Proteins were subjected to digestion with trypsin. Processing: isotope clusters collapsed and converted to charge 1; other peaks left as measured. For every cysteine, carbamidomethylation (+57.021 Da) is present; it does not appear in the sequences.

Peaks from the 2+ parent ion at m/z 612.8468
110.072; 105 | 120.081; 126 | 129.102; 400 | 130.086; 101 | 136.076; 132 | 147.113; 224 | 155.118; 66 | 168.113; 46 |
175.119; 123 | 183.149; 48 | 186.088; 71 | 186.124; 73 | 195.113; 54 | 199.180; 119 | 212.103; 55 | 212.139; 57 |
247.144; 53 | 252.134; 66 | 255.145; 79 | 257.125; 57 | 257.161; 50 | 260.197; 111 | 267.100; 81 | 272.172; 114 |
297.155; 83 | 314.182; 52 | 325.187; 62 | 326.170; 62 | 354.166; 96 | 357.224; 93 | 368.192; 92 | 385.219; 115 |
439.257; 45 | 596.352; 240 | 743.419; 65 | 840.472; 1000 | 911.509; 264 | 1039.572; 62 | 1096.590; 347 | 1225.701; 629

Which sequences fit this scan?
KGQAPFPNLPR
Probability: 99%
Other candidates: n/a

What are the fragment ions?
120.081,Imm-F
168.113,b2-H2O
175.119,y1
186.088,GQ internal
186.124,b2
212.103,PN internal
255.145,y2-NH3
257.125,GQA internal
272.172,y2
297.155,b3-NH3
314.182,b3
325.187,PNL internal
357.224,a4
368.192,b4-NH3
385.219,b4
596.352,y5
743.419,y6
840.472,y7
911.509,y8
1039.572,y9
1096.590,y10